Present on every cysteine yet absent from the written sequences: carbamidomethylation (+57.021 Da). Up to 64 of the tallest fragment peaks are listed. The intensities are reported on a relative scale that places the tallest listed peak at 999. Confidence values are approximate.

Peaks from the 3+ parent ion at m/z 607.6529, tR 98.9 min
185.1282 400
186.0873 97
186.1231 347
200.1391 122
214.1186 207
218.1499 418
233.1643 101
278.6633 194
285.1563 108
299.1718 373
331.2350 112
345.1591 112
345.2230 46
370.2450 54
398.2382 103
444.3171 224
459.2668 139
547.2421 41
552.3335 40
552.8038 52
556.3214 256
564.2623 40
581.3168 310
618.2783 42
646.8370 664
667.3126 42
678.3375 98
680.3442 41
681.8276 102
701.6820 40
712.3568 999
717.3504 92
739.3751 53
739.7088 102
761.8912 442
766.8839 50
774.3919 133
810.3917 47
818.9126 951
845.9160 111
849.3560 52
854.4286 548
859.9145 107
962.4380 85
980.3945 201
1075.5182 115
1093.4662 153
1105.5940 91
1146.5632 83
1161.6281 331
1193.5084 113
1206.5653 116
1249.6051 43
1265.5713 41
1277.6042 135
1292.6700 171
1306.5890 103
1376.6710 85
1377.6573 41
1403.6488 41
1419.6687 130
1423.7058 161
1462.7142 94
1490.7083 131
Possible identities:
1. LANVMMGPYRQ[Deamidated]DLLAK (near certain)
Error: +2.4 ppm
Intensity explained: 70%
Neutral mass: 1819.937 Da
Residues the ladder does not order: P8-D12, A15-K16
Marked peaks:
mz,ion
185.13,b(2)
186.09,int(AN)
186.12,int(NV-CO)
200.14,y(2)-H2O
214.12,int(NV)
218.15,y(2)
285.16,int(ANV)
299.17,b(3)
331.24,y(3)
345.16,int(NVM)
370.25,a(4)
398.24,b(4)
444.32,y(4)
552.80,y(9)^2
581.32,y(10)^2
646.84,y(11)^2
712.36,y(12)^2
717.35,b(7)
761.89,y(13)^2
810.39,y(14)-NH3^2
818.91,y(14)^2
845.92,y(15)-NH3^2
854.43,y(15)^2
1161.63,y(10)
1292.67,y(11)
1423.71,y(12)
1462.71,a(13)
1490.71,b(13)

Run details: The specimen is from Homo sapiens. Sample details: run type: fraction series; material: cell lysate tryptic digest; method: 2D SCX-RP UHPLC-MS/MS, long gradients; fraction: SCX 100 mM salt step. For digestion, trypsin was used. Fragmentation was carried out by HCD.